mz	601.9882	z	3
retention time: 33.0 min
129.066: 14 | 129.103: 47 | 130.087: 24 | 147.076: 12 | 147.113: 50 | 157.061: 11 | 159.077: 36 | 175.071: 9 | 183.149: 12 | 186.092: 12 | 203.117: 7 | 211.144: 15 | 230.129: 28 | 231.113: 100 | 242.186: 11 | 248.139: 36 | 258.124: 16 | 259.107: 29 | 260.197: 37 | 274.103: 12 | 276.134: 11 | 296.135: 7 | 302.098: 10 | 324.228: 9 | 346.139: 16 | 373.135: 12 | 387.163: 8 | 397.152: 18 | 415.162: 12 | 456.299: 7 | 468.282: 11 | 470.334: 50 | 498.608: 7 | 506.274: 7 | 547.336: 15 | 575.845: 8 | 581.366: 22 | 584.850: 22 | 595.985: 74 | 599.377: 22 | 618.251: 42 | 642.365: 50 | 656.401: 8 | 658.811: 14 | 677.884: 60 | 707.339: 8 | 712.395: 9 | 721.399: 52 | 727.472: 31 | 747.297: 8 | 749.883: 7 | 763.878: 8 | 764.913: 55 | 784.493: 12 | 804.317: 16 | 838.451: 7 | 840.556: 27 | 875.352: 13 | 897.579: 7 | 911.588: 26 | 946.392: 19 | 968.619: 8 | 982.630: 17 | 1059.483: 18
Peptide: QFSSADE(cam)AALKEPIIK [0.90]
PTMs: carbamidomethylation on E7
Chemical formula: C80H130N20O27
Explained intensity: 79%
From protein: Methylcrotonoyl-CoA carboxylase beta chain, mitochondrial (MCCC2, Q9HCC0)
Position in protein: 496-511
Protein's organism: Homo sapiens
Neutral mass: 1802.943 Da
Peaks accounted for: 129.103 -> y1-18; 130.087 -> y1-17; 147.076 -> int SS-28; 147.113 -> y1; 157.061 -> int SS-18; 159.077 -> int SA; 175.071 -> int SS; 183.149 -> int PI-28; 211.144 -> int PI; 242.186 -> y2-18; 248.139 -> a2; 258.124 -> b2-18; 259.107 -> b2-17; 260.197 -> y2; 274.103 -> int SAD; 276.134 -> b2; 302.098 -> int DE(cam); 324.228 -> int PII; 346.139 -> b3-17; 373.135 -> int ADE(cam); 456.299 -> y8^2; 468.282 -> int LKEP; 470.334 -> y4; 575.845 -> y10-18^2; 581.366 -> y5-18; 584.850 -> y10^2; 595.985 -> p-18^3; 599.377 -> y5; 618.251 -> b6-18; 642.365 -> y11^2; 658.811 -> b12-18^2; 677.884 -> y12^2; 707.339 -> b13-18^2; 712.395 -> y13-18^2; 721.399 -> y13^2; 727.472 -> y6; 763.878 -> b14-18^2; 764.913 -> y14^2; 804.317 -> b7-18; 838.451 -> y15^2; 840.556 -> y7; 875.352 -> b8-18; 911.588 -> y8; 946.392 -> b9-18; 982.630 -> y9; 1059.483 -> b10-18

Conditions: Material from Homo sapiens was analysed. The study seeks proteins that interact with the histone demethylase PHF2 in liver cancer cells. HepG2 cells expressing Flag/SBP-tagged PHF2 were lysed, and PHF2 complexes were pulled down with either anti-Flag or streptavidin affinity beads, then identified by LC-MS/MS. Proteins were subjected to digestion with trypsin. Data were collected with HCD fragmentation on Q Exactive.